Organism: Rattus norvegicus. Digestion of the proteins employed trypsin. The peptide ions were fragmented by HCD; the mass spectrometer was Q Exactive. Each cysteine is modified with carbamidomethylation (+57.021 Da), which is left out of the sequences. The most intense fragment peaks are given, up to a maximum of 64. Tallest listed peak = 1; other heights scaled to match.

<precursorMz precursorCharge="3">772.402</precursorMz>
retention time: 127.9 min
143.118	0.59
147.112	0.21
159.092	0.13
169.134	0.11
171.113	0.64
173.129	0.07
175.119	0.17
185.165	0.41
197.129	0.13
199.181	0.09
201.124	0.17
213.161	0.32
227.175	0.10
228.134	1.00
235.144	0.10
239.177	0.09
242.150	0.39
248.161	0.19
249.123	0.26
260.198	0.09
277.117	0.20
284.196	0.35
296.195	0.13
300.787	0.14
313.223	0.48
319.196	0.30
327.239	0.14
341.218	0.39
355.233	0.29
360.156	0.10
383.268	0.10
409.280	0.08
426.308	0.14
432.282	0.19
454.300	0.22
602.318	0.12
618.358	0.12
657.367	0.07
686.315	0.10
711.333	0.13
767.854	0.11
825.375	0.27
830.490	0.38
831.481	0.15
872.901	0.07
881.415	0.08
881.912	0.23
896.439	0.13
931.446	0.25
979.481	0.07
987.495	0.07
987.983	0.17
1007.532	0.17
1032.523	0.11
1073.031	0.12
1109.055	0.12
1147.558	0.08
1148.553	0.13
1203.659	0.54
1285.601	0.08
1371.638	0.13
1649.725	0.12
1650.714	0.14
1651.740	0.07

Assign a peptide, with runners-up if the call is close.
VAGLLVLN(+0.98)YSHDYNHWLATK
Match confidence: confident, 99%
Alternative assignments: none in contention

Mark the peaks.
| m/z | ion |
|---|---|
| 143.118 | a2 |
| 147.112 | y1 |
| 159.092 | imm. W |
| 171.113 | b2 |
| 185.165 | int(LV-CO) |
| 199.181 | int(LL-CO) |
| 213.161 | int(LV) |
| 227.175 | int(LL) |
| 228.134 | b3 |
| 242.150 | int(AGL) |
| 248.161 | y2 |
| 284.196 | int(GLL) |
| 313.223 | a4 |
| 319.196 | y3 |
| 341.218 | b4 |
| 355.233 | int(AGLL) |
| 426.308 | a5 |
| 432.282 | y4 |
| 454.300 | b5 |
| 618.358 | y5 |
| 686.315 | y11++ |
| 767.854 | y12++ |
| 825.375 | y13++ |
| 872.901 | y14-H2O++ |
| 881.912 | y14++ |
| 931.446 | y15++ |
| 979.481 | y16-NH3++ |
| 987.983 | y16++ |
| 1032.523 | y8 |
| 1073.031 | y18++ |
| 1147.558 | y9 |
| 1371.638 | y11 |
| 1649.725 | y13 |

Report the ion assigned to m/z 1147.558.
Peak at m/z 1147.558, assigned y9: the last 9 residues (DYNHWLATK), charge 1+.

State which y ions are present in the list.
y1, y2, y3, y4, y5, y8, y9, y11, y12, y13, y14, y15, y16 and y18.